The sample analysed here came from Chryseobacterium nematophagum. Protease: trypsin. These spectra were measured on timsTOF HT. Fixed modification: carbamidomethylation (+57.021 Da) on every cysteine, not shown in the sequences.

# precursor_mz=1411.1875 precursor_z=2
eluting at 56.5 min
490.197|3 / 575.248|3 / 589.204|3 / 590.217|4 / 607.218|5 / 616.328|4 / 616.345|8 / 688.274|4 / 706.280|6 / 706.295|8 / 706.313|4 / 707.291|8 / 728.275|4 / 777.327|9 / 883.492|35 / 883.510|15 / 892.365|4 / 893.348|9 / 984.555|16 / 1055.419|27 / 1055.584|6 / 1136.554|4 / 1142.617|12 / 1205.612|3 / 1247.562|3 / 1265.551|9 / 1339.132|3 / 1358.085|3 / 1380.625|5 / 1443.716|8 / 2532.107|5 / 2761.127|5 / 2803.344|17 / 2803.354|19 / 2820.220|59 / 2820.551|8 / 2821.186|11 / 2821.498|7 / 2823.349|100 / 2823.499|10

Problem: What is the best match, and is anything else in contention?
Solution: MDQTMVADYPIIDWSATPAVNQNIK
Match probability: 0.99

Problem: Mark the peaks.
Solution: 883.492 is y8, 1055.419 is b9, 984.555 is y9, 1142.617 is y11, 777.327 is b7, 1265.551 is b11, 616.345 is y5, 706.295 is b6, 1443.716 is y13, 1055.584 is y10, 607.218 is b5, 892.365 is b8, 688.274 is b6-18, 589.204 is b5-18, 1247.562 is b11-18

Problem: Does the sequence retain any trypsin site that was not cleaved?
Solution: It has none.